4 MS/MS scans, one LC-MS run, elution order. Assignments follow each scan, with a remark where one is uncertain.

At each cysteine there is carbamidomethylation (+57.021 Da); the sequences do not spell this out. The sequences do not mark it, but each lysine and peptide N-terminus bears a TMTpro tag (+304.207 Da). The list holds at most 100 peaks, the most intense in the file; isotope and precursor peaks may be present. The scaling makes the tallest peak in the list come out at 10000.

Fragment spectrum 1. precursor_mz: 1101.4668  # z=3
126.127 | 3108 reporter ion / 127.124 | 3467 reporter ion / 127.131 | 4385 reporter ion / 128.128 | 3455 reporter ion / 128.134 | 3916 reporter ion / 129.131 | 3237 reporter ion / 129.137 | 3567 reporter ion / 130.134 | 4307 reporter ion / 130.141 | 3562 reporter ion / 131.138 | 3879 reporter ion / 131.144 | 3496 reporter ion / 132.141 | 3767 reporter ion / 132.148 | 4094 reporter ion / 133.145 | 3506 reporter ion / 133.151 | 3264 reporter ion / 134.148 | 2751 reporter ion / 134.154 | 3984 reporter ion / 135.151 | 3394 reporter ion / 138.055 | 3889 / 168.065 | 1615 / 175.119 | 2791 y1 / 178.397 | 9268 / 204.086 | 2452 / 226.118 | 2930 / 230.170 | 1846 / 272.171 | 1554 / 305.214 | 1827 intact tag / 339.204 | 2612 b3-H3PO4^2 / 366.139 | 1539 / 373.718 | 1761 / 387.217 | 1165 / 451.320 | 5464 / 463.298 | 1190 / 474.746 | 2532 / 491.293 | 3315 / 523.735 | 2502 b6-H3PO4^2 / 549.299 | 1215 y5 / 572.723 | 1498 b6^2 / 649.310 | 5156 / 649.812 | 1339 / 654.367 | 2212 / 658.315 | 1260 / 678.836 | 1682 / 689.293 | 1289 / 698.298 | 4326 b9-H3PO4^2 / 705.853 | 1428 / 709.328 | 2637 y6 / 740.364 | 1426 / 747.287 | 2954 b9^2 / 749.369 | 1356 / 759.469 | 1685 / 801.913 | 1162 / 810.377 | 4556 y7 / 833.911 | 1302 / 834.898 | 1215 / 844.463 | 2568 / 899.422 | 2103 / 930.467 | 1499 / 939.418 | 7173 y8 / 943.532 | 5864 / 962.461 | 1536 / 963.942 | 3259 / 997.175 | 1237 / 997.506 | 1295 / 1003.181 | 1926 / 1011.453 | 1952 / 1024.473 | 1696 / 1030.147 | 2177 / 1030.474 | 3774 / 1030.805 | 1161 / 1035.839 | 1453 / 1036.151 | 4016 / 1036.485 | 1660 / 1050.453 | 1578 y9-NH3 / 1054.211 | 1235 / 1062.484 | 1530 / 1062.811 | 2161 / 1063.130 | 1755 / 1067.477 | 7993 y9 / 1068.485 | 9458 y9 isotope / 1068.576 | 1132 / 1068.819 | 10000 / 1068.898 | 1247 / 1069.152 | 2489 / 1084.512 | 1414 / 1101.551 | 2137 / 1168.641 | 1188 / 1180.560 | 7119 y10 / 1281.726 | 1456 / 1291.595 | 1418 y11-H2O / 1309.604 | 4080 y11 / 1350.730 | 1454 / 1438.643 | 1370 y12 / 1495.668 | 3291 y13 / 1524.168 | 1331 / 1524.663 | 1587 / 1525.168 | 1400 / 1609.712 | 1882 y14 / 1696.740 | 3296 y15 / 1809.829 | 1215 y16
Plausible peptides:
* RFS[Phospho]SS[Phospho]DFSDLSNGEELQETCSSSLR [low, 55%]
* RFS[Phospho]S[Phospho]SDFSDLSNGEELQETCSSSLR [low, 40%]
* RFSS[Phospho]S[Phospho]DFSDLSNGEELQETCSSSLR [very low, 5%]

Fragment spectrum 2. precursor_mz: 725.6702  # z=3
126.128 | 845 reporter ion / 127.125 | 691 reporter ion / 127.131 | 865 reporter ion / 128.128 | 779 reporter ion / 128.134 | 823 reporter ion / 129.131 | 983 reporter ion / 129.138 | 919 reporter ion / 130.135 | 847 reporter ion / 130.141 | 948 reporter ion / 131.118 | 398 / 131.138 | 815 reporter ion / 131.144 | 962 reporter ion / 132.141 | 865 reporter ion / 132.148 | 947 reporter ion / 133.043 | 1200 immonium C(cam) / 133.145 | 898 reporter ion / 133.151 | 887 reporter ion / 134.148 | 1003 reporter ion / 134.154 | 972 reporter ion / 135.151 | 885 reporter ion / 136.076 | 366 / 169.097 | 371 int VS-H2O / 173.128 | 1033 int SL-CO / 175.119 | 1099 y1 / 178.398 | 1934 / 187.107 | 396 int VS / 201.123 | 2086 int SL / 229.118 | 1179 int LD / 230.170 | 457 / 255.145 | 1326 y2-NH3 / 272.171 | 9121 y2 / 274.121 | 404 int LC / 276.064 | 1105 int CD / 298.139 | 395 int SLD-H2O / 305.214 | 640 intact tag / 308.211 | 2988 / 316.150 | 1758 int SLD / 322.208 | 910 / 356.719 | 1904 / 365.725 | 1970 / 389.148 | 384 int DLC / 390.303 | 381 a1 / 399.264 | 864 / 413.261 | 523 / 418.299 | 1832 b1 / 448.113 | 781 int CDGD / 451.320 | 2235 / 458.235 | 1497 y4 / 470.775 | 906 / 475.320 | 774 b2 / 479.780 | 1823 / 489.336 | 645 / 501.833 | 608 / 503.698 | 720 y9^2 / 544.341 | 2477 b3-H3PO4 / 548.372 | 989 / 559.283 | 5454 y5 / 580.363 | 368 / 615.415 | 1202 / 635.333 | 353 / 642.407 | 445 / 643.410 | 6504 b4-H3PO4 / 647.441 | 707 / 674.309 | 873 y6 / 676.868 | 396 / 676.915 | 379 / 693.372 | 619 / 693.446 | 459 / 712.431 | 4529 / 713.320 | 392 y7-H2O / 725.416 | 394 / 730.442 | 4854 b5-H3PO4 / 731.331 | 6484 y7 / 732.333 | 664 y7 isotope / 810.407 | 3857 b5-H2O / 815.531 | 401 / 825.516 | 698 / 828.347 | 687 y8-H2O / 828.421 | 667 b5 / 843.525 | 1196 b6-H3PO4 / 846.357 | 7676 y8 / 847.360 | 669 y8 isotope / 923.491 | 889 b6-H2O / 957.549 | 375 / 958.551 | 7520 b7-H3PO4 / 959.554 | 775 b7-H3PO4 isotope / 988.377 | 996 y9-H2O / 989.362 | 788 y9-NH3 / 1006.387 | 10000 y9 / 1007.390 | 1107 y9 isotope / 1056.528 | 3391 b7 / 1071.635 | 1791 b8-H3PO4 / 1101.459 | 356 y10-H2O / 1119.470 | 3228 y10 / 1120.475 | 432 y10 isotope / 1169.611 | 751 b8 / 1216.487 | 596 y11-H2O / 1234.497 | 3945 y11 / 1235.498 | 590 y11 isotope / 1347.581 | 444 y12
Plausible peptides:
* LGS[Phospho]VSLDLCDGDTGEPR [high, 98%]

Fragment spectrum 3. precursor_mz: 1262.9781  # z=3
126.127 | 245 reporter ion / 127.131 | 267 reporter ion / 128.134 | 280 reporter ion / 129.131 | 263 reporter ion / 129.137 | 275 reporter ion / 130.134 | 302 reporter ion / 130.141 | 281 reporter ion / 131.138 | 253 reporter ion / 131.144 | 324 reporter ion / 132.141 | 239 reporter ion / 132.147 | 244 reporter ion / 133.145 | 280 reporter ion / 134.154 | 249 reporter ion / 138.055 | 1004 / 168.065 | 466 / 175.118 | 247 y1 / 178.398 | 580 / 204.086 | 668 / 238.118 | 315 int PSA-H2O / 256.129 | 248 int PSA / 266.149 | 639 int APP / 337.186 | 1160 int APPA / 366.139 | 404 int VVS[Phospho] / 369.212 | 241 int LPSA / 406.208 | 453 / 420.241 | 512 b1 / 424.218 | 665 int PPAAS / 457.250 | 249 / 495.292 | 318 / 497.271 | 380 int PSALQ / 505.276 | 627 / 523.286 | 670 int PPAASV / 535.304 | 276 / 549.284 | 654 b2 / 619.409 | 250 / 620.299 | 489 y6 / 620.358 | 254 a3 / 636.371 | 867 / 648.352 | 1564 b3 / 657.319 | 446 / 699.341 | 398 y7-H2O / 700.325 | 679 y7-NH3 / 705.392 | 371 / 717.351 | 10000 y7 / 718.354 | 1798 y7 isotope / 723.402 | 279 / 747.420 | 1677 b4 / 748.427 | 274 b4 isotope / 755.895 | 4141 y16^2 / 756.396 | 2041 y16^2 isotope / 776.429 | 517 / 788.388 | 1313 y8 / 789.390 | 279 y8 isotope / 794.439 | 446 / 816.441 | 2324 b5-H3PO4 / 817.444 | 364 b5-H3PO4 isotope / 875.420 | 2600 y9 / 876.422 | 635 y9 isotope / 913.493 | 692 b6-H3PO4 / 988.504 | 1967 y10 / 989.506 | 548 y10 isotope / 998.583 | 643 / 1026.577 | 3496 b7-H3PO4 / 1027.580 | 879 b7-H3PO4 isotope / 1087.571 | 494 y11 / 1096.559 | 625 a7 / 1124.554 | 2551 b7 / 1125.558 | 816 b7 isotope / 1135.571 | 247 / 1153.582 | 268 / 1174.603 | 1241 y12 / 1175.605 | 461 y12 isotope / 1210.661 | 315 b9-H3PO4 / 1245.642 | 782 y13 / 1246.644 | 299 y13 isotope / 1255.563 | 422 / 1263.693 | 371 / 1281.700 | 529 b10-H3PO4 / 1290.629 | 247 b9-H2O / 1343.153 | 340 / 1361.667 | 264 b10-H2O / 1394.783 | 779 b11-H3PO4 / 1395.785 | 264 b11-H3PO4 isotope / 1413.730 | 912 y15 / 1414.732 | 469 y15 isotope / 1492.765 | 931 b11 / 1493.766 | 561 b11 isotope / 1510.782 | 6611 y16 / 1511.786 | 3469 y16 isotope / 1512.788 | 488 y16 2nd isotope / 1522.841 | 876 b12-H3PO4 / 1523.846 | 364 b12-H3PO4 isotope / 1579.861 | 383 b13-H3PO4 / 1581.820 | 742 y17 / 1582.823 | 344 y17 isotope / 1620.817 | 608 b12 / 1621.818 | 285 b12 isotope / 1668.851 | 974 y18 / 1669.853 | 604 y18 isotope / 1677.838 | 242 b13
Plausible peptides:
* DEVVS[Phospho]PLPSALQGPSGSLSAPPAASVISAPPSSSSR [high, 99%]

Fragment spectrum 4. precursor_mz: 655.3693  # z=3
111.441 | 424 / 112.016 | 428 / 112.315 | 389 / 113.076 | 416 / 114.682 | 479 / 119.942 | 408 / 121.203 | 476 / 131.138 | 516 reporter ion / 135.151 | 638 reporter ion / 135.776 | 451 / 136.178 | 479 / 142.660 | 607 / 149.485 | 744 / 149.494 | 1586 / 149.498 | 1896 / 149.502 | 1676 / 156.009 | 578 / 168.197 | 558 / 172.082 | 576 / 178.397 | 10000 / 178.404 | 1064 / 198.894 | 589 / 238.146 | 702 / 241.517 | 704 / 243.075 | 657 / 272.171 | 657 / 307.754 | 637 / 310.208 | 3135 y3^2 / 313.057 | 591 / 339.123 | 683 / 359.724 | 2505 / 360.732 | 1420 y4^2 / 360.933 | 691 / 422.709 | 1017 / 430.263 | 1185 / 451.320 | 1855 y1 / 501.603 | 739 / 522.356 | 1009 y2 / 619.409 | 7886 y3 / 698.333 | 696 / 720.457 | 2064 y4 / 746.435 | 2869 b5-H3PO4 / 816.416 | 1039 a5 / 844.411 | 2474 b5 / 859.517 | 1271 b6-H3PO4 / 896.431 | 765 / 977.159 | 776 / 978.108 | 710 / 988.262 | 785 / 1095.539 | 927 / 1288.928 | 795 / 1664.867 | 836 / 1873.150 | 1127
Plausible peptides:
* SVS[Phospho]SVLSSLTPAK [low, 50%]
* SVSS[Phospho]VLSSLTPAK [very low, 30%]
* S[Phospho]VSSVLSSLTPAK [very low, 15%]

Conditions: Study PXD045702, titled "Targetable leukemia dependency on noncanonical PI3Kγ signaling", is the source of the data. The sample material stems from Homo sapiens. Sample conditions: extract: phosphopeptide enrichment (Fe-NTA). The sample was digested using trypsin. Mass spectrometer Orbitrap Fusion Lumos, fragmentation HCD.